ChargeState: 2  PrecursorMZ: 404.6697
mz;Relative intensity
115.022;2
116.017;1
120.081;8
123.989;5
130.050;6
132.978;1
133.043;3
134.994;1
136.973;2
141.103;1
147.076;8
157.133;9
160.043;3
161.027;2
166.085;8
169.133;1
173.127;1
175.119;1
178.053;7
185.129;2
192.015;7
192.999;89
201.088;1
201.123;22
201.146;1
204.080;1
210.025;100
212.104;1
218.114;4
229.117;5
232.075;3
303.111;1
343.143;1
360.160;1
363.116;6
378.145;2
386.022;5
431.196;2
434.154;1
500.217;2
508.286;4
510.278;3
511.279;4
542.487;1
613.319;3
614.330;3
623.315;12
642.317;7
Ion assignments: 130.050 is y1-NH3 | 133.043 is imm(C(cam)) | 147.076 is y1 | 201.088 is y2-NH3 | 201.123 is a2 | 218.114 is y2 | 229.117 is b2 | 360.160 is b3 | 378.145 is y3 | 431.196 is b4
First choice: DLMAC[Carbamidomethyl]AQ
Reliability: 65%
Other candidates: none of these (prob. 35%)

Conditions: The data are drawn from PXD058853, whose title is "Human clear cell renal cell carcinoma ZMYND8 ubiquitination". Biological source: Homo sapiens. Experimental condition: strain: HEK293T; material: cell lysate immunoprecipitate; genotype: overexpression of tagged ZMYND8, ubiquitin and SPOP. Protease used: trypsin. Instrument = LTQ Orbitrap Elite. Fragments with a clear isotope pattern were recalculated as singly charged ions.